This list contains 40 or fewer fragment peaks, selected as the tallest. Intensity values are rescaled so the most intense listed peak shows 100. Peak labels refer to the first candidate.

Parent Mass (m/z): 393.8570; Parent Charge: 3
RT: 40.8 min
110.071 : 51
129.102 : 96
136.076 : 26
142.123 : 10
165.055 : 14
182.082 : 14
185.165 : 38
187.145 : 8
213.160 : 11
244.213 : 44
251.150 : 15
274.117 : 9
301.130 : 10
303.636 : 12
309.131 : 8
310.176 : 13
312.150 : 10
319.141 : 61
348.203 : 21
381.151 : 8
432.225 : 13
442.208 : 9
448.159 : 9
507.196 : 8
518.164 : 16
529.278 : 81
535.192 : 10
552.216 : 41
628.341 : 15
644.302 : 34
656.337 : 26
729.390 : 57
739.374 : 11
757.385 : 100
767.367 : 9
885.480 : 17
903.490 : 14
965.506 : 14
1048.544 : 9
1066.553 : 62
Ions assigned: y1+ = 182.082; y2+ = 319.141; y3+ = 432.225; y4+ = 529.278; y5+ = 628.341; b3+ = 381.151; b5+ = 552.216; y2-H2O+ = 301.130; b5-NH3+ = 535.192; internal HGN = 309.131; internal PLH = 348.203; immonium H = 110.071; immonium Y = 136.076
Proposed peptide: NEHGNVPLHY
Reliability: very strong
PTMs: none; Calculated monoisotopic mass: 1178.5469 Da; Precursor mass error: +1.9 ppm; Bonds covered: 6 of 9; Taxon: Homo sapiens; Residues the ladder does not order: N1-H3, G4-N5

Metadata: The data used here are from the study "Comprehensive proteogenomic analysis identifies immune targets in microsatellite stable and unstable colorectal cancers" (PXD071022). Species sampled: Homo sapiens. The sample: material: primary tumor tissue (colon); clinical group: colorectal signet ring cell carcinoma; extract: HLA class I peptides (W6/32 immunoprecipitation). The workflow contained no protease digestion step. Instrument used: Orbitrap Ascend.